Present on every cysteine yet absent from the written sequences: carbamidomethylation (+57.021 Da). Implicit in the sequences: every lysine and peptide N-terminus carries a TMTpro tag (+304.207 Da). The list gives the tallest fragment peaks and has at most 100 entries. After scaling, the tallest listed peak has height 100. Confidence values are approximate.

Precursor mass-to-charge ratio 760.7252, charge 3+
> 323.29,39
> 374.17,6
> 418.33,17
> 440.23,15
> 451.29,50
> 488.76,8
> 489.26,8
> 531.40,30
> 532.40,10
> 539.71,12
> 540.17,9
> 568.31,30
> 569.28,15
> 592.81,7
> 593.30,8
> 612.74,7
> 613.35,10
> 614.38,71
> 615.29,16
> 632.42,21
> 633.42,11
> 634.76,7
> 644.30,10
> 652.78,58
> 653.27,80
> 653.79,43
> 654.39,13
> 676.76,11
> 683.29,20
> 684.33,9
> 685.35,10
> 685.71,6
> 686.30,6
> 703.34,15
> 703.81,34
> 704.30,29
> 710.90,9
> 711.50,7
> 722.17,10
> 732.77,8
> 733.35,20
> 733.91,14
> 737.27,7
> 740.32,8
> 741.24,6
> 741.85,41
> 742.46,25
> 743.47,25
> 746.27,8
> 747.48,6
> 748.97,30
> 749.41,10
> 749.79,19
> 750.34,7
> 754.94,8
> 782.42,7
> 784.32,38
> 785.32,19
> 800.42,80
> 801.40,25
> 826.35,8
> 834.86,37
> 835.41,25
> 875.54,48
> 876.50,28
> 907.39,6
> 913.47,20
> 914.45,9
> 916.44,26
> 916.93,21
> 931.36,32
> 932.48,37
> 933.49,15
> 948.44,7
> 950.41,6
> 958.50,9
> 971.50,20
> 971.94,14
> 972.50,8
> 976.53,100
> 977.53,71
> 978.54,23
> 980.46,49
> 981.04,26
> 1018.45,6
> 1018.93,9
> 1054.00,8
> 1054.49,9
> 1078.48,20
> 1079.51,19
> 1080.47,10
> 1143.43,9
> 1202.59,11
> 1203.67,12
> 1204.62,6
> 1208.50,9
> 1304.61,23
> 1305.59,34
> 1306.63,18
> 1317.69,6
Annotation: 440.23: y4 | 568.31: y5 +Q | 683.29: y6 +D | 784.32: y7 +T | 931.36: y8 +F | 1078.48: y9 +F | 539.71: y9 2+ | 1304.61: y11 +PE | 653.27: y11 2+ | 703.81: y12 2+ +T | 418.33: b1 +I | 531.40: b2 +L | 632.42: b3 +T | 976.53: b6 +QDT | 1202.59: b8 +PE | 748.97: b10 2+ +FF | 1018.45: b15 2+ | 1054.00: b16 2+ +A | 614.38: b3-H2O | 742.46: b4-H2O | 958.50: b6-H2O | 592.81: b8-H2O 2+ | 875.54: b5 or y15 2+ | 754.94: parent-H2O 3+ | 532.40: b2 M+1 | 615.29: b3-H2O M+1 | 633.42: b3 M+1 | 684.33: y6 M+1 | 785.32: y7 M+1 | 977.53: b6 M+1
Assignment: ILTQDTPEFFTDQGHAR
Estimated confidence: 99%
Chemical formula: C95[13C]7H155N25[15N]2O32
Monoisotopic mass: 2279.1507 Da
Share of listed intensity explained: 41%
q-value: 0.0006
Measured neutral mass: 2279.154 Da

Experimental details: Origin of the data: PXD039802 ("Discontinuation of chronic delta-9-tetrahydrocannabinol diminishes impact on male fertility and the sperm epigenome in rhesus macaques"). The sample was obtained from Macaca mulatta. Sample conditions: run type: fraction series; material: seminal fluid; mixed conditions: pre-THC, moderate THC, heavy THC and post-discontinuation samples plus pooled reference. Proteins were proteolysed with trypsin. Spectrometer: Orbitrap Fusion. Fragment m/z values are accurate only to about 0.5.